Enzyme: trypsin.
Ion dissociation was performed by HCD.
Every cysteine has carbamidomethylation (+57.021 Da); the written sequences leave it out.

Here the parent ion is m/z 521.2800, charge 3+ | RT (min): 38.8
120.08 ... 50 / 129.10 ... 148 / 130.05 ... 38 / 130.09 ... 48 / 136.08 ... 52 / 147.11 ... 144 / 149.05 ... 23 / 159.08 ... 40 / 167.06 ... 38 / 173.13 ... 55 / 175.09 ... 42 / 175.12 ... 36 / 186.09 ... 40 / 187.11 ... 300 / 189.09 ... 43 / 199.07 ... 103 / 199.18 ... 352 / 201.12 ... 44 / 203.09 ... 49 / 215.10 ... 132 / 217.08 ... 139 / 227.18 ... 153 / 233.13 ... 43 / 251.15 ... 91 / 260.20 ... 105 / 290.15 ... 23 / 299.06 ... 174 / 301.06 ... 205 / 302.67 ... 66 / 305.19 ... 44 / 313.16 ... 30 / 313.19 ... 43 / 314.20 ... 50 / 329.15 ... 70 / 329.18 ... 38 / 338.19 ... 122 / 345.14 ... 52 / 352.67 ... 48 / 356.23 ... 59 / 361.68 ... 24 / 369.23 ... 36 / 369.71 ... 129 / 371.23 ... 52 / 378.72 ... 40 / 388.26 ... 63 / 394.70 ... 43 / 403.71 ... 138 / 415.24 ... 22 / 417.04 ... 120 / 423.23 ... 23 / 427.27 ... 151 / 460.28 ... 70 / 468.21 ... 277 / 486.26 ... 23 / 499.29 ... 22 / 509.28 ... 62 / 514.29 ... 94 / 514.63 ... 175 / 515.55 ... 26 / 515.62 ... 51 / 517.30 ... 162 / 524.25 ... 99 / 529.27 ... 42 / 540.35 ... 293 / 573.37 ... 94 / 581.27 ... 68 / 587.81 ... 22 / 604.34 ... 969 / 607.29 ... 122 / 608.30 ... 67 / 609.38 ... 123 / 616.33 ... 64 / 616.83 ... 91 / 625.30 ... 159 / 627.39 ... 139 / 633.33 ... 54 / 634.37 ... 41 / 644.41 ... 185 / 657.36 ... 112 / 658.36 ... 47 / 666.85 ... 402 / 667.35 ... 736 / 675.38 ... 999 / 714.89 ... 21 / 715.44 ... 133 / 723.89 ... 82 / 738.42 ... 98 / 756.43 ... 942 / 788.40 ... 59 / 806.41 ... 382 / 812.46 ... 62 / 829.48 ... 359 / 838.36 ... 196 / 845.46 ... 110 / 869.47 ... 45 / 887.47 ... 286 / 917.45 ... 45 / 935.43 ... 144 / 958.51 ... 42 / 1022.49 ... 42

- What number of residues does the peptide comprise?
  Peptide length = 14 residues.

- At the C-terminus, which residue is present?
  Lysine, i.e. K.

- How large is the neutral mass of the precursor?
  Result 1560.818 Da; calc: (m/z − 1.00728) × 3.

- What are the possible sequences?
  {"KVQALSEMASEQLK": "high"}

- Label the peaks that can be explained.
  {"y_1-H2O": 129.10, "y_1-NH3": 130.09, "y_1": 147.11, "internal-AS": 159.08, "internal-LS-CO": 173.13, "internal-MA-CO": 175.09, "internal-SE-CO": 189.09, "internal-SE-H2O": 199.07, "internal-LS": 201.12, "internal-MA": 203.09, "internal-SE": 217.08, "y_2": 260.20, "y_5++": 302.67, "b_6-H2O++": 305.19, "internal-QAL": 313.19, "b_6++": 314.20, "y_6-H2O++": 329.18, "y_6++": 338.19, "internal-SEQ": 345.14, "b_3": 356.23, "b_7-H2O++": 369.71, "y_3-NH3": 371.23, "b_7++": 378.72, "y_3": 388.26, "y_7-H2O++": 394.70, "y_7++": 403.71, "b_4": 427.27, "y_4-H2O": 499.29, "y_4": 517.30, "b_5": 540.35, "y_5": 604.34, "b_6-H2O": 609.38, "b_6": 627.39, "y_6-H2O": 657.36, "b_7-H2O": 738.42, "b_7": 756.43, "y_7-H2O": 788.40, "y_7": 806.41, "b_8-H2O": 869.47, "b_8": 887.47, "y_8-H2O": 917.45, "b_9": 958.51, "y_9": 1022.49}

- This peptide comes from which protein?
  mRNA export factor GLE1 (GLE1, Q53GS7), residues 157 to 170.

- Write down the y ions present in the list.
  y1, y2, y3, y4, y5, y6, y7 and y9.